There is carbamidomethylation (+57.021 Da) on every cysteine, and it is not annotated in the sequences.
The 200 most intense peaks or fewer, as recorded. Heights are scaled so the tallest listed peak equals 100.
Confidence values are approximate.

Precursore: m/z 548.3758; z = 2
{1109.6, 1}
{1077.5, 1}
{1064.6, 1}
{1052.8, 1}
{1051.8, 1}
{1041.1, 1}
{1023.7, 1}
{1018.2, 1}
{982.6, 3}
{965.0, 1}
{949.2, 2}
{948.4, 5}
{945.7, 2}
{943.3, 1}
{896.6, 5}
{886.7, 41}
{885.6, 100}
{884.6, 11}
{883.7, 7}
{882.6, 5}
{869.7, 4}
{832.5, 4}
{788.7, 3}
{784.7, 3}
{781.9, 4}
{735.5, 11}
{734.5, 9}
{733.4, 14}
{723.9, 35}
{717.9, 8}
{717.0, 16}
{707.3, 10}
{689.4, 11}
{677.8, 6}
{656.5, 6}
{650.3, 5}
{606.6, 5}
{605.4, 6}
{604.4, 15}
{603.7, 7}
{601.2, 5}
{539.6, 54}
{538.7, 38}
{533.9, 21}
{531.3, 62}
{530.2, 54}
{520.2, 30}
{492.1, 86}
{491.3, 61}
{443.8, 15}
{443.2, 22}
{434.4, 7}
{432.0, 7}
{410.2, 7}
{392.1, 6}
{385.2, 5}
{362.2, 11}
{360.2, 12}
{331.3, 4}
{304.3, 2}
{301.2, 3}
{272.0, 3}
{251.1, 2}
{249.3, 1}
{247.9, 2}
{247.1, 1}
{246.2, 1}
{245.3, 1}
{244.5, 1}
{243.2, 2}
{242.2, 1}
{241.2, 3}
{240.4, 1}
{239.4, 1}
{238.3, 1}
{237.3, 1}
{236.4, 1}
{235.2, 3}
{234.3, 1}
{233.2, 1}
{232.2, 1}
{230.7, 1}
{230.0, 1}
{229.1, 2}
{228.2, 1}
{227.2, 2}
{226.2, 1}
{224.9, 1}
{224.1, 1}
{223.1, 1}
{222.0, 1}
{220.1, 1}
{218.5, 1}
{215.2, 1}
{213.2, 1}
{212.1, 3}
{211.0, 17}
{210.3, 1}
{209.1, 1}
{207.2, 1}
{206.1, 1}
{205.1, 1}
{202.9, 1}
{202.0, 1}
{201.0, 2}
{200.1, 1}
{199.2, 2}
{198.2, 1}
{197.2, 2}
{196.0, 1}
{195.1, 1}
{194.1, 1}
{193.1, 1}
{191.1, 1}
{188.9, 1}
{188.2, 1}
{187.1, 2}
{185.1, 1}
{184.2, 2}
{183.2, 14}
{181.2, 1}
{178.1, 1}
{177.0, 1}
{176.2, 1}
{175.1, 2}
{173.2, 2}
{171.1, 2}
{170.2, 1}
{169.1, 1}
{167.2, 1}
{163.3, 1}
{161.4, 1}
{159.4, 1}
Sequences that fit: {"LPPVLAIQLK[Label:2H(4)]": 0.99}
Modified residues: a SILAC label on K10 | Molecular formula: C53H90[2H]4N12O12 | Calculated monoisotopic mass: 1094.7365 Da | Mass error: +0.5 ppm | Intensity explained: 39% | Cleavages seen: 6 of 9 | Precursor neutral mass: 1094.737 Da | Order not shown by the fragments: P3-V4, A6-I7, L9-K10
Labelled peaks: 183.2: a2+, 211.0: b2+, 392.1: y3+, 443.2: y8++, 492.1: y9++, 520.2: b5+, 539.6: p-H2O++, 689.4: y6+, 832.5: b8+, 885.6: y8+, 886.7: y8+ M+1, 982.6: y9+

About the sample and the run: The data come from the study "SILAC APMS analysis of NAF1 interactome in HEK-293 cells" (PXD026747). The analysed material came from Homo sapiens. SILAC (light/medium/heavy) GFP-Trap IP, SDS-PAGE, ten gel slices, in-gel trypsin digestion, nanoLC on LTQ Orbitrap Elite, CID in ion trap. Sample conditions: strain: Flp-In T-REx 293; material: cells; time: 3 h induction. Peptides were generated by digestion with trypsin. These spectra were measured on LTQ Orbitrap Elite. The fragment scans are low resolution (about ±0.5 m/z).